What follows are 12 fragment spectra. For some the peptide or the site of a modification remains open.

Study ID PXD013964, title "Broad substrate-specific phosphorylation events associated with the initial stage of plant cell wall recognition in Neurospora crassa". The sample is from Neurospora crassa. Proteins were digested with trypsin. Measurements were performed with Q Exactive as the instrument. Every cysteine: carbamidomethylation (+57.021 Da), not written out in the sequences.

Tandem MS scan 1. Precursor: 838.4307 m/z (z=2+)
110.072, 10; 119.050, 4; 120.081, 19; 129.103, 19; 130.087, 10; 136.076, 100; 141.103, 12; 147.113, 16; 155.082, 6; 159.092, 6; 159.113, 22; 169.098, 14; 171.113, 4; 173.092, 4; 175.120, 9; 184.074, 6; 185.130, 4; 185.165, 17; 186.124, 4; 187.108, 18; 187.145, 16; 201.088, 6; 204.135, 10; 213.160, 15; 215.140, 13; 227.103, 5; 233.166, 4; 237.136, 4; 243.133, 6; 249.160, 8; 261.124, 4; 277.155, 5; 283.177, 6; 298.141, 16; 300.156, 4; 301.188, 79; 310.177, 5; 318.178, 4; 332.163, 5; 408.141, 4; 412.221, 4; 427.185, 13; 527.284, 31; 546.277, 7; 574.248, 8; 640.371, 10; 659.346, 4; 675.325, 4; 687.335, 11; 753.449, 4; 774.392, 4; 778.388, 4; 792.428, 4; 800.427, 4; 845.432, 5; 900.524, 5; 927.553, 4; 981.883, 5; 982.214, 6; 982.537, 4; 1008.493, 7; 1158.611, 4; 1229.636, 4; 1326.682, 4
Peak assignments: 147.113 [y1 +K], 204.135 [y2 +G], 301.188 [y3 +P], 527.284 [y5 +PE], 640.371 [y6 +L], 753.449 [y7 +L], 900.524 [y8 +F], 1158.611 [y10 +EE], 1229.636 [y11 +A], 1326.682 [y12 +P], 187.108 [b2 +SV], 129.103 [y1-H2O], 130.087 [y1-NH3], 186.124 [y2-H2O], 283.177 [y3-H2O], 412.221 [y4-H2O], 169.098 [b2-H2O], 332.163 [b3-H2O], 159.113 [a2], 155.082 [internal-PG], 173.092 [internal-AE-CO], 201.088 [internal-AE], 227.103 [internal-PE], 261.124 [internal-YP], 298.141 [internal-PAE], 427.185 [internal-PAEE], 687.335 [internal-PAEEFL], 120.081 [Imm-F], 136.076 [Imm-Y]
Proposed sequence: SVYPAEEFLLPEPGK
Certainty: near certain
Other possibilities: nothing close
Modifications: none
Elemental formula: C79H118N16O24
Error: -2.2 ppm

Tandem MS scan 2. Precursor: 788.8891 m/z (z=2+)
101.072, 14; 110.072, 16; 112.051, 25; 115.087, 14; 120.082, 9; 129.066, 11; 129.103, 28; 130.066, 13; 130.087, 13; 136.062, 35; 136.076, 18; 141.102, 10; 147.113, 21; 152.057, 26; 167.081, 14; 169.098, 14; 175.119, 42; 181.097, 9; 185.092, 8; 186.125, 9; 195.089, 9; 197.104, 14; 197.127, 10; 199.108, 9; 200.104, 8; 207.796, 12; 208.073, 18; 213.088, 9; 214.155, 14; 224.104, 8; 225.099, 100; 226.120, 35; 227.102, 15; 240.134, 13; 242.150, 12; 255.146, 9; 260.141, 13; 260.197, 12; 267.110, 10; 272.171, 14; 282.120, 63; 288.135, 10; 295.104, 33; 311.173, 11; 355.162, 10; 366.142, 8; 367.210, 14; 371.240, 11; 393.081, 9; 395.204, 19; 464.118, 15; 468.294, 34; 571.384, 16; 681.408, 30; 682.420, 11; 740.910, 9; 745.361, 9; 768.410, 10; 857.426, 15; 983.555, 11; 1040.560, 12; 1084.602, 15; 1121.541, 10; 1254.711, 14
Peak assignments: 147.113 [y1 +K], 260.197 [y2 +I], 571.384 [y5 +PTL], 225.099 [b2 +SH], 282.120 [b3 +G], 395.204 [b4 +I], 129.103 [y1-H2O], 130.087 [y1-NH3], 983.555 [y10-H3PO4], 1084.602 [y11-H3PO4], 1254.711 [y13-H3PO4], 197.104 [a2], 367.210 [a4], 110.072 [Imm-H]
Proposed sequence: SHGITTGNAS(+79.97)PTLIK
Certainty: likely
Other possibilities: SHGITT(+79.97)GNASPTLIK - long shot

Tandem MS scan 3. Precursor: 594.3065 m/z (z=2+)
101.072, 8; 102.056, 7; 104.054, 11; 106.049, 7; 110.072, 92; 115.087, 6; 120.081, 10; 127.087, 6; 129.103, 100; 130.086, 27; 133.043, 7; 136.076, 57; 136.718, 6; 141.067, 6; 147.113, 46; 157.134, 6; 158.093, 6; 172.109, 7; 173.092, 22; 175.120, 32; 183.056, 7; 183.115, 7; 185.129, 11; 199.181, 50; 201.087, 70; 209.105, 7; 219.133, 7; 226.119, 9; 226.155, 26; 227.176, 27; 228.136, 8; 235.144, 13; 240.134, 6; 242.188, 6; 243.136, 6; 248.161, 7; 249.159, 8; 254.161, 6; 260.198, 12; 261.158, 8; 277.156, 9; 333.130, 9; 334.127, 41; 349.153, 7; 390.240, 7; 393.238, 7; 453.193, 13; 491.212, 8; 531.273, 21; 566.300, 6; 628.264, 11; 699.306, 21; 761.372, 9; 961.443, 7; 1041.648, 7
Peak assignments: 147.113 [y1 +K], 261.158 [y2 +N], 491.212 [y4 +DD], 628.264 [y5 +H], 699.306 [y6 +A], 961.443 [y8 +YV], 227.176 [b2 +II], 390.240 [b3 +Y], 129.103 [y1-H2O], 130.086 [y1-NH3], 199.181 [a2], 110.072 [Imm-H], 136.076 [Imm-Y]
Proposed sequence: IIYVAHDDNK
Certainty: near certain
Other possibilities: nothing close
Modifications: none
Elemental formula: C53H82N14O17
Error: +0.2 ppm

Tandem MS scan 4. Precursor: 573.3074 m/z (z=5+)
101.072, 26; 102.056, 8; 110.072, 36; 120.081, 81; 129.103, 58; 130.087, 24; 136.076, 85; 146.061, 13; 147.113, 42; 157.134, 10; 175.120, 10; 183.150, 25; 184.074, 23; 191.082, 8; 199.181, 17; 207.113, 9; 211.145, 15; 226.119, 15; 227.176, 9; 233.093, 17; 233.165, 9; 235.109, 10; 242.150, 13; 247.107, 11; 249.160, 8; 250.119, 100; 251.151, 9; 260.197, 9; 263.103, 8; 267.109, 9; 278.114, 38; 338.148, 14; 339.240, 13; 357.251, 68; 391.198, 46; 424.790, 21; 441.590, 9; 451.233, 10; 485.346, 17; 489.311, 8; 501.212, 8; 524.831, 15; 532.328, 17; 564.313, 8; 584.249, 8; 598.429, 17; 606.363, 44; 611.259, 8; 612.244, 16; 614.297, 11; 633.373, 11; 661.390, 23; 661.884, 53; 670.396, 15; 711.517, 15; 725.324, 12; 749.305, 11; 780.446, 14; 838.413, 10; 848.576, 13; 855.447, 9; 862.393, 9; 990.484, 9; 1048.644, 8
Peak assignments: 147.113 [y1 +K], 260.197 [y2 +I], 357.251 [y3 +P], 485.346 [y4 +K], 598.429 [y5 +L], 711.517 [y6 +I], 848.576 [y7 +H], 424.790 [y7²⁺], 489.311 [y8²⁺ +E], 1048.644 [y9 +A], 524.831 [y9²⁺], 606.363 [y10²⁺ +Y], 670.396 [y11²⁺ +Q], 278.114 [b2 +NY], 391.198 [b3 +L], 990.484 [b8], 129.103 [y1-H2O], 130.087 [y1-NH3], 339.240 [y3-H2O], 661.390 [y11-H2O²⁺], 661.884 [y11-NH3²⁺], 250.119 [a2], 183.150 [internal-PI-CO], 199.181 [internal-LL-CO], 207.113 [internal-YA-CO], 211.145 [internal-PI], 227.176 [internal-LL], 235.109 [internal-YA], 242.150 [internal-IQ], 251.151 [internal-HI], 263.103 [internal-FD], 267.109 [internal-EH], 338.148 [internal-AEH], 451.233 [internal-AEHI], 501.212 [internal-YAEH], 101.072 [Imm-Q], 102.056 [Imm-E], 110.072 [Imm-H], 120.081 [Imm-F], 136.076 [Imm-Y]
Proposed sequence: NYLLNKDEFDSAIQYAEHILKPIK
Certainty: near certain
Other possibilities: nothing close
Modifications: none
Elemental formula: C132H204N32O39
Error: +1.5 ppm

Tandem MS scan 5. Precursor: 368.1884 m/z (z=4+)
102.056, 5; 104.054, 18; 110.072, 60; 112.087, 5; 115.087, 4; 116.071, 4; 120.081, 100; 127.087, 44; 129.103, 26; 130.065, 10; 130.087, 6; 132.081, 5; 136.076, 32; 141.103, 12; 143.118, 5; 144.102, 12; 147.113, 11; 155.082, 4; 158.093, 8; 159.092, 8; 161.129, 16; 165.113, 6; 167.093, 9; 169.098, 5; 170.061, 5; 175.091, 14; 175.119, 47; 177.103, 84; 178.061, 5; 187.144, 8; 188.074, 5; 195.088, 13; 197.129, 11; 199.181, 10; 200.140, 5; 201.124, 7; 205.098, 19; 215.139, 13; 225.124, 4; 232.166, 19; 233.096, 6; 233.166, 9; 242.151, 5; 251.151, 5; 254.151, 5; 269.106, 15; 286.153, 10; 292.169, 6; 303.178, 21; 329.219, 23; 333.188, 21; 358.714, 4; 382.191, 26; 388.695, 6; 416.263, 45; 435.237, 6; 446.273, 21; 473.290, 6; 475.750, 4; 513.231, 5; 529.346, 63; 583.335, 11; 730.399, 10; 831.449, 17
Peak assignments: 175.119 [y1 +R], 333.188 [y3 +GT], 446.273 [y4 +L], 583.335 [y5 +H], 292.169 [y5²⁺], 730.399 [y6 +F], 831.449 [y7 +T], 158.093 [y1-NH3], 475.750 [y8-H2O²⁺], 175.091 [a2], 102.056 [Imm-E], 104.054 [Imm-M], 110.072 [Imm-H], 112.087 [Imm-R-NH3], 120.081 [Imm-F]
Proposed sequence: AMELGHTFHLGTR
Certainty: near certain
Other possibilities: nothing close
Modifications: none
Elemental formula: C64H100N20O18S
Error: -0.0 ppm

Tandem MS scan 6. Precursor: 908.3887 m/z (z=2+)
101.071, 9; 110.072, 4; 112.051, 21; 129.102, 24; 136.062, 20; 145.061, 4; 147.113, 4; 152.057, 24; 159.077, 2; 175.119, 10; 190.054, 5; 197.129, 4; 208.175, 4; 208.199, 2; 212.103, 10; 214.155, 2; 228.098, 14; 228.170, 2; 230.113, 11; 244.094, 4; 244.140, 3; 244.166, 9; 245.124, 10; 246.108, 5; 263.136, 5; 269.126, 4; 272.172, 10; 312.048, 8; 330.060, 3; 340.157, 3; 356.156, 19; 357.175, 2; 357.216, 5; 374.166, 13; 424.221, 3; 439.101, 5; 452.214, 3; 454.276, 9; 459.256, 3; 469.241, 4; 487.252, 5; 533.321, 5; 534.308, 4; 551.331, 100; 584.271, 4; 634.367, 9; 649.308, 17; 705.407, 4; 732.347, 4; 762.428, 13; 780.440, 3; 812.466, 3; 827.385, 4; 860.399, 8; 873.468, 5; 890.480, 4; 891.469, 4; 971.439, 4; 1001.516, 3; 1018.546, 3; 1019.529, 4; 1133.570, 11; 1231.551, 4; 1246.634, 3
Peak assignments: 175.119 [y1 +R], 649.308 [y5], 145.061 [b2 +SG], 246.108 [b3 +T], 374.166 [b4 +Q], 487.252 [b5 +I], 244.140 [y2-H3PO4], 454.276 [y4-H3PO4], 551.331 [y5-H3PO4], 732.347 [y6-H3PO4], 860.399 [y8-H3PO4], 1231.551 [y11-H3PO4], 228.098 [b3-H2O], 356.156 [b4-H2O], 469.241 [b5-H2O], 584.271 [b6-H2O], 459.256 [a5], 159.077 [internal-GT], 212.103 [internal-TQ-H2O], 230.113 [internal-TQ], 244.094 [internal-DQ], 357.175 [internal-QID], 101.071 [Imm-Q]
Proposed sequence: SGTQIDQQGAT(+79.97)PPLS(+79.97)R
Certainty: near certain
Other possibilities: nothing close
Modifications: phosphorylation on T11 and phosphorylation on S15
Elemental formula: C68H116N22O32P2
Error: +1.5 ppm

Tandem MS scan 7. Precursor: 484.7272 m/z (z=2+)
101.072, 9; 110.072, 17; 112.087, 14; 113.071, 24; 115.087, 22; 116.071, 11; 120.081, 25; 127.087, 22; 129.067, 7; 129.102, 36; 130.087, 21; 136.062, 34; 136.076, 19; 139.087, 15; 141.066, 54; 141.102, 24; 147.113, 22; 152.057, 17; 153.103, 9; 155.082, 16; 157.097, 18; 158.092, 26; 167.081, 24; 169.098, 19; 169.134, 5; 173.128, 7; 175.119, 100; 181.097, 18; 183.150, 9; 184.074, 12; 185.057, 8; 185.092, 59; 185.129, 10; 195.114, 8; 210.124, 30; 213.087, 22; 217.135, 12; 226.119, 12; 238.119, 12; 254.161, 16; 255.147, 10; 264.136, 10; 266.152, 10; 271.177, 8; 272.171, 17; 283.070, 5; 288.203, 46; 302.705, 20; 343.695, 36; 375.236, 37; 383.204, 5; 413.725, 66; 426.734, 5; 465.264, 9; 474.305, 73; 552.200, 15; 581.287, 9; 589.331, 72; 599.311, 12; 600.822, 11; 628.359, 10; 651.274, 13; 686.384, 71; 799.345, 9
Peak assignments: 175.119 [y1 +R], 288.203 [y2 +I], 375.236 [y3 +S], 474.305 [y4 +V], 589.331 [y5 +D], 686.384 [y6 +P], 343.695 [y6²⁺], 283.070 [b2 +TT(+79.97)], 158.092 [y1-NH3], 271.177 [y2-NH3], 185.092 [b2-H3PO4], 112.087 [Imm-R-NH3]
Proposed sequence: TT(+79.97)PDVSIR
Certainty: likely
Other possibilities: T(+79.97)TPDVSIR - long shot

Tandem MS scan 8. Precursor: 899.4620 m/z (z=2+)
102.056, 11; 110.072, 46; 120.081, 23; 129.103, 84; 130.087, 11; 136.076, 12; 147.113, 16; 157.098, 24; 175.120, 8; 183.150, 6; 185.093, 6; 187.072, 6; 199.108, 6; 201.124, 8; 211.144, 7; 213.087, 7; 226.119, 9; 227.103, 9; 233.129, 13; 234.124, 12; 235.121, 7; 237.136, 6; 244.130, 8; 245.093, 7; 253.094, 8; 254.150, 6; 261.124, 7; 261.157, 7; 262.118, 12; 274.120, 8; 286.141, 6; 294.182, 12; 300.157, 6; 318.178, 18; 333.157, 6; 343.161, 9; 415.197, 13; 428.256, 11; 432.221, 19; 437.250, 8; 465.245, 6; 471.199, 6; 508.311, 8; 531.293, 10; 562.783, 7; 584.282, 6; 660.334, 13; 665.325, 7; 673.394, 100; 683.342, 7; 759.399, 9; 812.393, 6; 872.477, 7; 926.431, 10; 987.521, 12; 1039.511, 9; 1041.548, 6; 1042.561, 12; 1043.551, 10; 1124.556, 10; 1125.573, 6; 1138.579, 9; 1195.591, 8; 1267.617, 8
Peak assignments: 147.113 [y1 +K], 261.157 [y2 +N], 318.178 [y3 +G], 432.221 [y4 +N], 531.293 [y5 +V], 660.334 [y6 +E], 759.399 [y7 +V], 872.477 [y8 +L], 987.521 [y9 +D], 1124.556 [y10 +H], 562.783 [y10²⁺], 1195.591 [y11 +A], 157.098 [b2 +GV], 286.141 [b3 +E], 343.161 [b4 +G], 926.431 [b9], 1039.511 [b10 +L], 1138.579 [b11 +V], 1267.617 [b12 +E], 130.087 [y1-NH3], 244.130 [y2-NH3], 415.197 [y4-NH3], 129.103 [a2], 187.072 [internal-EG], 253.094 [internal-HD], 300.157 [internal-EGL], 465.245 [internal-HDLV], 471.199 [internal-FAHD], 102.056 [Imm-E], 110.072 [Imm-H], 120.081 [Imm-F]
Proposed sequence: GVEGLFAHDLVEVNGNK
Certainty: near certain
Other possibilities: nothing close
Modifications: none
Elemental formula: C79H124N22O26
Error: +2.1 ppm

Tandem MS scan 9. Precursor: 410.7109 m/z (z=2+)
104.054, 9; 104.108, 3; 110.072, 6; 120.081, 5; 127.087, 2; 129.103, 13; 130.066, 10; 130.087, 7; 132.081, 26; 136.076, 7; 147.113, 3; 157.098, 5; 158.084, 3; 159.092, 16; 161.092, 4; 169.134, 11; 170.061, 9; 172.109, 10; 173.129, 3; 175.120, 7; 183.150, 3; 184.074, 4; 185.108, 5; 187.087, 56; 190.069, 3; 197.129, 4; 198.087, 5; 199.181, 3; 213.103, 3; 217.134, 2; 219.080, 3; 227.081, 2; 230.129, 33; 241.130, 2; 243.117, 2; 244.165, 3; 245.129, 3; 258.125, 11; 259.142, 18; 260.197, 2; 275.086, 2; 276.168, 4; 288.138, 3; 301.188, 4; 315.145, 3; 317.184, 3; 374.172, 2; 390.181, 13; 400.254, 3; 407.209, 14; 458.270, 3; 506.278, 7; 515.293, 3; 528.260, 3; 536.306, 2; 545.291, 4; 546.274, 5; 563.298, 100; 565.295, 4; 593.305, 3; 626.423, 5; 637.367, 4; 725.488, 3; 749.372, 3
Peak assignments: 147.113 [y1 +K], 563.298 [y5], 258.125 [b2 +WA], 129.103 [y1-H2O], 130.087 [y1-NH3], 545.291 [y5-H2O], 546.274 [y5-NH3], 230.129 [a2], 159.092 [Imm-W]
Proposed sequence: WATDLSK
Certainty: toss-up
Other possibilities: nothing close

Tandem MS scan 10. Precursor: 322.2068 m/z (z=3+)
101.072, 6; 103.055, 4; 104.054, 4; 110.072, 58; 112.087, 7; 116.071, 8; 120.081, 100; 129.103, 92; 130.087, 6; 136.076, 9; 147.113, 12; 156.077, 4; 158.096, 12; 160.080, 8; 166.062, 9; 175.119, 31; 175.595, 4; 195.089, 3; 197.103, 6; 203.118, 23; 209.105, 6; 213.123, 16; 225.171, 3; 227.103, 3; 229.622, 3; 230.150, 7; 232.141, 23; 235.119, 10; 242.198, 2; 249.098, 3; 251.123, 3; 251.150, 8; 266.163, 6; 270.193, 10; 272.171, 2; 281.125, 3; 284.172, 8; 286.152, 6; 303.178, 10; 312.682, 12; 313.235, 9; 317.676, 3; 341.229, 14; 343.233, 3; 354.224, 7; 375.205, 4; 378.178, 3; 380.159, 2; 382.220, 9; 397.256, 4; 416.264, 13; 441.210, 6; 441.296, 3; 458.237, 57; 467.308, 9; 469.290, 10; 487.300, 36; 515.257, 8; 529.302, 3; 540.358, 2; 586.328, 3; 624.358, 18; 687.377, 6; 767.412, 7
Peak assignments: 147.113 [y1 +K], 284.172 [y2 +H], 397.256 [y3 +I], 270.193 [b2 +RI], 341.229 [b3 +A], 469.290 [b5 +AG], 129.103 [y1-H2O], 130.087 [y1-NH3], 266.163 [y2-H2O], 242.198 [a2], 313.235 [a3], 441.296 [a5], 110.072 [Imm-H], 112.087 [Imm-R-NH3]
Proposed sequence: RIAAGVIHK
Certainty: near certain
Other possibilities: nothing close
Modifications: none
Elemental formula: C43H77N15O10
Error: +0.8 ppm

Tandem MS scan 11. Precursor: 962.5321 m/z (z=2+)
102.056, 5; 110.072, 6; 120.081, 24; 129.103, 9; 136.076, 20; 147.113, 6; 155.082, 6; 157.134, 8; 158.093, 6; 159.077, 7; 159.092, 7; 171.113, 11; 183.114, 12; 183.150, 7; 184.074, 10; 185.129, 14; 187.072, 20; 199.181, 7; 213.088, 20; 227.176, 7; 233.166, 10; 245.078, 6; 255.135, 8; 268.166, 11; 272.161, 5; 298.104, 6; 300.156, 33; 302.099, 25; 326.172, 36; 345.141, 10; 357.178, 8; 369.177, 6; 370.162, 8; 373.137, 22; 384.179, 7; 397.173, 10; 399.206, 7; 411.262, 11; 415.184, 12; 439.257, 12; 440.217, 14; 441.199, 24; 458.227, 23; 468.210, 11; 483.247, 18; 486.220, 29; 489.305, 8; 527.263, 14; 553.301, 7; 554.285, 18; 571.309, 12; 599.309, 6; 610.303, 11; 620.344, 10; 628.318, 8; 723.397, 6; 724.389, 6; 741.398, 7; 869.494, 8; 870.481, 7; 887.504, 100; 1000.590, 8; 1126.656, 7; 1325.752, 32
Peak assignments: 147.113 [y1 +K], 489.305 [y4 +QTL], 620.344 [y5 +M], 887.504 [y8 +PGL], 1000.590 [y9 +I], 1325.752 [y12 +PDL], 171.113 [b2 +LG], 300.156 [b3 +E], 415.184 [b4 +D], 486.220 [b5 +A], 599.309 [b6 +L], 129.103 [y1-H2O], 869.494 [y8-H2O], 870.481 [y8-NH3], 397.173 [b4-H2O], 468.210 [b5-H2O], 272.161 [a3], 458.227 [a5], 571.309 [a6], 268.166 [internal-IPG], 302.099 [internal-GED], 326.172 [internal-LPD], 373.137 [internal-GEDA], 399.206 [internal-PGLM], 439.257 [internal-LPDL], 527.263 [internal-PGLMQ], 628.318 [internal-PGLMQT], 102.056 [Imm-E]
Proposed sequence: LGEDALPDLIPGLMQTLK
Certainty: near certain
Other possibilities: nothing close
Modifications: none
Elemental formula: C86H146N20O27S
Error: +5.7 ppm

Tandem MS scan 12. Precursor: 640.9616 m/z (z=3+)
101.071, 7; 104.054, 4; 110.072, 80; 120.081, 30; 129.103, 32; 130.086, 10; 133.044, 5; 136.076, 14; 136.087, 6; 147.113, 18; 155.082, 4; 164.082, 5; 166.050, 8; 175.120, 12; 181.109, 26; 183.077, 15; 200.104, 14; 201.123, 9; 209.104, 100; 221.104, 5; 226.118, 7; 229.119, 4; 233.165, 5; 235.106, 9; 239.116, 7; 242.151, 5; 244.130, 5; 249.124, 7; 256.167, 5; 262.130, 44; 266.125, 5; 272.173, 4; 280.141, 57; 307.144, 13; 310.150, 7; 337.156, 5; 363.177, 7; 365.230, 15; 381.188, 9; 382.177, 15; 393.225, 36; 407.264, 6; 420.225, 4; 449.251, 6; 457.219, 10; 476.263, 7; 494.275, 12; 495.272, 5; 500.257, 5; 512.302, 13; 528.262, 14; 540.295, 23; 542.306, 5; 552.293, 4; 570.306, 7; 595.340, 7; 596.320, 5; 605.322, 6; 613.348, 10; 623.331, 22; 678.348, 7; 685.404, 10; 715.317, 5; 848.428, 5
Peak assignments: 147.113 [y1 +K], 200.104 [b2 +AQ], 129.103 [y1-H2O], 130.086 [y1-NH3], 183.077 [b2-NH3], 101.071 [Imm-Q], 104.054 [Imm-M], 110.072 [Imm-H], 120.081 [Imm-F]
Proposed sequence: AQSSFQHQLQEMNNMK
Certainty: toss-up
Other possibilities: nothing close